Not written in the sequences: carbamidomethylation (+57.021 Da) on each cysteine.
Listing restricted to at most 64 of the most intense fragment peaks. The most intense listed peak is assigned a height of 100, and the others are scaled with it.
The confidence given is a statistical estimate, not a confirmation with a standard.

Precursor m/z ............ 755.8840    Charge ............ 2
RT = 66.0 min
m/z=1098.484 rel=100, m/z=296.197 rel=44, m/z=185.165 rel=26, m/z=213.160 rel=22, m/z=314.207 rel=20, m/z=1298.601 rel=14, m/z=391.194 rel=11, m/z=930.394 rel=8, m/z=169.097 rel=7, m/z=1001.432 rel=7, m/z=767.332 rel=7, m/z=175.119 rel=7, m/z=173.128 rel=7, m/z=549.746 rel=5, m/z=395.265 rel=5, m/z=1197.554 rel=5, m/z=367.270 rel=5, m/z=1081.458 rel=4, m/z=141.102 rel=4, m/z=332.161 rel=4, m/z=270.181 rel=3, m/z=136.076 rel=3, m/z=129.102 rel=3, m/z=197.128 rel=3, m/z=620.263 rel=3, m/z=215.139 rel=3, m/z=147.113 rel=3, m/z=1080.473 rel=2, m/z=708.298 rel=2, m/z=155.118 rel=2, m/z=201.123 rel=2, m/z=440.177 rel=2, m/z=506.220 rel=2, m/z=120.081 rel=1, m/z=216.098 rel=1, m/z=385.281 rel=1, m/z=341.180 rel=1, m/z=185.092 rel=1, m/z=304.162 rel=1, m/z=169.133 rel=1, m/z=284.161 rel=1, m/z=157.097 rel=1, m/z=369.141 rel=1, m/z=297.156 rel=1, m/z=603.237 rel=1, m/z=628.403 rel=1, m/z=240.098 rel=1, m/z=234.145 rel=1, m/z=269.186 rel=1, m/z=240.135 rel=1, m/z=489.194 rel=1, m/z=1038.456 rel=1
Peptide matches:
- VITVPAYFNDSQ(+0.98)R | 99%
Modifications: deamidation on Q12 | Elemental formula: C68H103N17O22 | Bond coverage: 11 of 12 | Observed mass: 1509.753 Da | Residues the ladder does not order: V1-I2
Assigned peaks: immonium F 120.081 | immonium Y 136.076 | PA-CO internal 141.102 | PA internal 169.097 | VP-CO internal 169.133 | TV-CO internal 173.128 | y1 175.119 | a2 185.165 | VP internal 197.128 | TV internal 201.123 | b2 213.160 | IT internal 215.139 | b3-H2O 296.197 | y2 304.162 | b3 314.207 | PAY internal 332.161 | y3 391.194 | b4-H2O 395.265 | y4-NH3 489.194 | y4 506.220 | y9 2+ 549.746 | y5-NH3 603.237 | y5 620.263 | PAYFND internal 708.298 | y6 767.332 | y7 930.394 | y8 1001.432 | y9-H2O 1080.473 | y9-NH3 1081.458 | y9 1098.484 | y10 1197.554 | y11 1298.601

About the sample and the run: Taxonomy: Homo sapiens. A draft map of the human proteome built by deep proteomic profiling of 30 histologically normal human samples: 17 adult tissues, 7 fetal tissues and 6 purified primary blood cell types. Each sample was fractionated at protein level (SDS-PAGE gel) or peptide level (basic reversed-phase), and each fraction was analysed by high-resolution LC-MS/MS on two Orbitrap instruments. Experimental condition: clinical group: histologically normal; time: adult; material: gallbladder; extract: basic reversed-phase peptide fractionation; method: basic reversed-phase fractionation, LTQ Orbitrap Elite; fraction: 19. How were the ions fragmented? By HCD.